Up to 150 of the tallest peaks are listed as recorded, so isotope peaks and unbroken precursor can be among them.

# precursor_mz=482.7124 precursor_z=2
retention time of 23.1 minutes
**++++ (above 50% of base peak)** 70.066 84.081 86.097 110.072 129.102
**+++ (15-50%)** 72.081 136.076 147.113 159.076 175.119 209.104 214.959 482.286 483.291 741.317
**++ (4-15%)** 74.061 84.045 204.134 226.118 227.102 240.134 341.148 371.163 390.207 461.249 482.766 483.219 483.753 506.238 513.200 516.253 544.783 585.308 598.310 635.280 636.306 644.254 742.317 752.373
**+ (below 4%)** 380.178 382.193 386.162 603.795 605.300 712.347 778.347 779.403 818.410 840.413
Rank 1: GEEK[Label:13C(6)15N(2)]PSM[Oxidation]Y (confidence 35%) or something unlisted (confidence 65%)
Neutral mass: 963.410 Da
Peak annotations:
513.200 → y4
778.347 → y6
636.306 → b6
585.308 → y5-CH4SO
159.076 → a2
70.066 → immonium P
84.045 → immonium E-H2O
136.076 → immonium Y

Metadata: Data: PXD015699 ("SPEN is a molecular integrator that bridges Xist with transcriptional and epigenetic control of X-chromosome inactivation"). The sample analysed here came from Mus musculus. The sample: material: nuclear extract; extract: GFP-trap immunoprecipitate. The protease used was trypsin. For these measurements the instrument was Q Exactive HF-X and fragmentation was done by HCD.